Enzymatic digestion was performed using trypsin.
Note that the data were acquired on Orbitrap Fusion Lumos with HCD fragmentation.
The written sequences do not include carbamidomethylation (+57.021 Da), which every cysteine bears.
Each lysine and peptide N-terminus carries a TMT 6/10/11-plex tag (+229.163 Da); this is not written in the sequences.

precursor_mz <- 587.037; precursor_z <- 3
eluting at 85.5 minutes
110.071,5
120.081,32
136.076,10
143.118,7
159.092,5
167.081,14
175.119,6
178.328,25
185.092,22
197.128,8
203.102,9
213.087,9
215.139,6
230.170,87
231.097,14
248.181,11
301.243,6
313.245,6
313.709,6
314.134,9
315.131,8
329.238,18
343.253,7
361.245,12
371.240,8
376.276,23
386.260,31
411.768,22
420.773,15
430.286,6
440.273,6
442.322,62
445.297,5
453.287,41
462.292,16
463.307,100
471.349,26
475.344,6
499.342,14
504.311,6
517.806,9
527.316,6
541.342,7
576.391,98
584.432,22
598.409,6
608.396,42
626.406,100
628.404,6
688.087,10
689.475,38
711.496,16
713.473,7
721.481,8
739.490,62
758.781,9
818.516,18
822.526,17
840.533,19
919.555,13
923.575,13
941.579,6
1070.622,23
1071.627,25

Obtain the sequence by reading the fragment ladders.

Precursor: m/z 587.037; charge: 3+; neutral mass: 1758.089 Da.

Starting from water plus a proton (19.018), the y series reads from the C-terminus:
y2 463.307: +444.289 = perhaps K(+229.16) + S (order unknown)
y3 576.391: +113.084 = L/I
y4 689.475: +113.084 = L/I
y5 818.516: +129.041 = E
y6 919.555: +101.039 = T
Step from the final y ion to the whole peptide (MH+): 839.54 = an unassigned stretch

b series, N-terminal end first, starting from the mass of a proton (1.007):
b1 329.238: +328.231 = V with the terminal +229.16
b2 442.322: +113.084 = L/I
b4 626.406: +184.084 = perhaps P + S (order unknown)
b5 739.490: +113.084 = L/I
b6 840.533: +101.043 = T
b7 941.579: +101.046 = T
b8 1070.622: +129.043 = E

Sequence with mass gaps: VL(184.084 Da)LTTELL(444.289 Da). L is written for L/I.

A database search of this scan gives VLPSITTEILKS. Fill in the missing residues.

184.084 = PS (calculated 184.085)
444.289 = K[TMT6plex]S (calculated 444.290)
The peptide's calculated mass is 1758.091 Da.

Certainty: secure
Ions assigned:
626.406  b4
463.307  y2
576.391  y3
230.170  cleaved tag
442.322  b2
739.490  b5
608.396  b4-H2O
689.475  y4
471.349  internal LK
1071.627  b8 isotope
1070.622  b8
584.432  internal ILK
185.092  internal PS
840.533  b6
329.238  b1
818.516  y5
822.526  b6-H2O
711.496  a5
167.081  internal PS-H2O
231.097  internal TE
923.575  b7-H2O
919.555  y6
213.087  internal TE-H2O
203.102  internal TT
197.128  internal IT-H2O
721.481  b5-H2O
713.473  internal EILK
215.139  internal IT
301.243  a1
941.579  b7
598.409  a4
445.297  y2-H2O